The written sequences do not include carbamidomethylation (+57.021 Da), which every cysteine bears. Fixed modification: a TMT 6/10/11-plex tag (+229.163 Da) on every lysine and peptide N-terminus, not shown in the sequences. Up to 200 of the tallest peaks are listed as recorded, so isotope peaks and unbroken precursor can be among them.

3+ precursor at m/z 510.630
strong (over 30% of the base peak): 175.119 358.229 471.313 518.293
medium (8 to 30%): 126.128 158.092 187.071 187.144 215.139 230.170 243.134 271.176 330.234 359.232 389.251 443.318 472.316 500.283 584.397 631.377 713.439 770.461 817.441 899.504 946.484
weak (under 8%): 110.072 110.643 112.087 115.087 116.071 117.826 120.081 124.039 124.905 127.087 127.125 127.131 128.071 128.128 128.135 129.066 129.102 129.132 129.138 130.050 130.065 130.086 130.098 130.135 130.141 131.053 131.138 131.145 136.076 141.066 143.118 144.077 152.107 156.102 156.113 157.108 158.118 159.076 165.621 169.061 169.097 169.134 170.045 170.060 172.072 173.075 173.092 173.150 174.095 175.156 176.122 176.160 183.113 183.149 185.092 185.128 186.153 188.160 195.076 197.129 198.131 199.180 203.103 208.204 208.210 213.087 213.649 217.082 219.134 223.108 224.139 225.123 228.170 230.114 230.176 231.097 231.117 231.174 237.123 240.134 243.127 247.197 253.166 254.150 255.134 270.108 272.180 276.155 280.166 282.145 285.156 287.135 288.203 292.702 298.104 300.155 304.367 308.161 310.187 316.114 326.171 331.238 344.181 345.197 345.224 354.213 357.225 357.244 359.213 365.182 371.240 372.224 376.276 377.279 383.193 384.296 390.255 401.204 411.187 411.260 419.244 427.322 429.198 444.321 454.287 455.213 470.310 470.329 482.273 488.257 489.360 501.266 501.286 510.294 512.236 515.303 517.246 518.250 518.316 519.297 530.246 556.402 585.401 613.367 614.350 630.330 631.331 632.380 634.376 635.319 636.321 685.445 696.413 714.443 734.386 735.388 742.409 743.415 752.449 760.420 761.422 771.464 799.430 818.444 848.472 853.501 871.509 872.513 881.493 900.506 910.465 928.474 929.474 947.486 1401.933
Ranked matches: {"QLLEGELETLR": "99%"}
Mods: only the fixed ones | Monoisotopic mass: 1528.8664 Da | Cleavages seen: 10 of 10 | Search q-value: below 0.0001 | Taxon: Homo sapiens | Measured neutral mass: 1528.868 Da | Residues the ladder does not order: none
Peaks accounted for: {"175.119": "y1", "288.203": "y2", "389.251": "y3", "518.293": "y4", "631.377": "y5", "760.420": "y6", "817.441": "y7", "946.484": "y8", "358.229": "b1", "471.313": "b2", "584.397": "b3", "713.439": "b4", "770.461": "b5", "899.504": "b6", "157.108": "y1-H2O", "158.092": "y1-NH3", "271.176": "y2-NH3", "371.240": "y3-H2O", "372.224": "y3-NH3", "500.283": "y4-H2O", "501.266": "y4-NH3", "613.367": "y5-H2O", "614.350": "y5-NH3", "742.409": "y6-H2O", "799.430": "y7-H2O", "928.474": "y8-H2O", "454.287": "b2-NH3", "696.413": "b4-NH3", "752.449": "b5-H2O", "881.493": "b6-H2O", "330.234": "a1", "443.318": "a2", "556.402": "a3", "685.445": "a4", "871.509": "a6", "159.076": "int EG-CO", "169.061": "int EG-H2O", "187.071": "int EG", "187.144": "int TL-CO", "197.129": "int TL-H2O", "203.103": "int ET-CO", "213.087": "int ET-H2O", "215.139": "int TL", "225.123": "int LE-H2O", "231.097": "int ET", "243.134": "int LE", "282.145": "int LEG-H2O", "298.104": "int EGE-H2O", "300.155": "int LEG", "316.114": "int EGE", "326.171": "int LET-H2O", "344.181": "int LET", "429.198": "int LEGE", "112.087": "R-NH3 immonium", "230.170": "intact tag", "126.128": "reporter", "127.125": "reporter", "127.131": "reporter", "128.128": "reporter", "128.135": "reporter", "129.132": "reporter", "129.138": "reporter", "130.135": "reporter", "130.141": "reporter", "131.138": "reporter", "131.145": "reporter", "176.122": "y1 13C", "198.131": "int TL-H2O 13C", "272.180": "y2-NH3 13C", "331.238": "a1 13C", "359.232": "b1 13C", "390.255": "y3 13C", "444.321": "a2 13C", "472.316": "b2 13C", "501.286": "y4-H2O 13C", "519.297": "y4 13C", "585.401": "b3 13C", "632.380": "y5 13C", "714.443": "b4 13C", "743.415": "y6-H2O 13C", "761.422": "y6 13C", "771.464": "b5 13C", "818.444": "y7 13C", "872.513": "a6 13C", "900.506": "b6 13C", "929.474": "y8-H2O 13C", "947.486": "y8 13C"}

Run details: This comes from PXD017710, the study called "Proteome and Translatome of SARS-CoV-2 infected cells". Derived from Homo sapiens. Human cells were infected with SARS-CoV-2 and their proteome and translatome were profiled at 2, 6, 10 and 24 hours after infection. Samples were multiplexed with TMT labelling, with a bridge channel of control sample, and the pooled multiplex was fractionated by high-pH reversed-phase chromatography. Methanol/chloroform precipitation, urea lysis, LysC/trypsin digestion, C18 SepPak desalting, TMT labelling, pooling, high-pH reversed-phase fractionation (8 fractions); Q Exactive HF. The sample: run type: fraction series; material: cells; fraction: 2. The digest was prepared with trypsin. Spectra from Q Exactive HF, fragmentation method HCD.